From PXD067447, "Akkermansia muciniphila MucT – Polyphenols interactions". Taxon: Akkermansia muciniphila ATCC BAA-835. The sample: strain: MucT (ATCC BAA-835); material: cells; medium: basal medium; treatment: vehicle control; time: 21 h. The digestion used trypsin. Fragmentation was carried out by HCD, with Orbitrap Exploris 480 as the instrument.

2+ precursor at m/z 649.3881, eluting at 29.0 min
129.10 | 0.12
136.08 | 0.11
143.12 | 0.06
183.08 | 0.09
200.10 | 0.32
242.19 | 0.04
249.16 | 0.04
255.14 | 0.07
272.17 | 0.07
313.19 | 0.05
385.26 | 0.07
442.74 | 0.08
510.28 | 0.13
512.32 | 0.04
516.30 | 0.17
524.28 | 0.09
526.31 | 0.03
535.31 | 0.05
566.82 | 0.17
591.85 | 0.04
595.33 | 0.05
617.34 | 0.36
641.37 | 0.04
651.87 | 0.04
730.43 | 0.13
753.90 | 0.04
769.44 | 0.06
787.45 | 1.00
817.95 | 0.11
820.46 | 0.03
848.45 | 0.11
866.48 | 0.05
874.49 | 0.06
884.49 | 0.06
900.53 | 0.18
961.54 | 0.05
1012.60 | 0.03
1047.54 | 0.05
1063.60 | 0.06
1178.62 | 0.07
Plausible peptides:
- GIFEGRPAKLLP: uncertain, 60%
Neutral mass: 1296.762 Da
Peak assignments:
129.10 | 0.12 n/a
136.08 | 0.11 n/a
143.12 | 0.06 a2+
183.08 | 0.09 n/a
200.10 | 0.32 n/a
242.19 | 0.04 n/a
249.16 | 0.04 n/a
255.14 | 0.07 n/a
272.17 | 0.07 n/a
313.19 | 0.05 n/a
385.26 | 0.07 n/a
442.74 | 0.08 n/a
510.28 | 0.13 n/a
512.32 | 0.04 n/a
516.30 | 0.17 n/a
524.28 | 0.09 n/a
526.31 | 0.03 b10-H2O++
535.31 | 0.05 b10++
566.82 | 0.17 n/a
591.85 | 0.04 b11++
595.33 | 0.05 n/a
617.34 | 0.36 n/a
641.37 | 0.04 n/a
651.87 | 0.04 n/a
730.43 | 0.13 n/a
753.90 | 0.04 n/a
769.44 | 0.06 n/a
787.45 | 1.00 n/a
817.95 | 0.11 n/a
820.46 | 0.03 n/a
848.45 | 0.11 n/a
866.48 | 0.05 n/a
874.49 | 0.06 n/a
884.49 | 0.06 n/a
900.53 | 0.18 n/a
961.54 | 0.05 n/a
1012.60 | 0.03 n/a
1047.54 | 0.05 n/a
1063.60 | 0.06 n/a
1178.62 | 0.07 n/a
Apparently also in the isolation window: AQLKAEKDYIGLTMLPR/3 at m/z 649.70, with b2+ 200.10, y2+ 272.17, b3+ 313.19, y3+ 385.26, b5+ 512.32, y4+ 516.30, y5+ 617.34, b6+ 641.37, y6+ 730.43, y7+ 787.45, b8+ 884.49, y8+ 900.53, b9+ 1047.54, y9+ 1063.60, y10+ 1178.62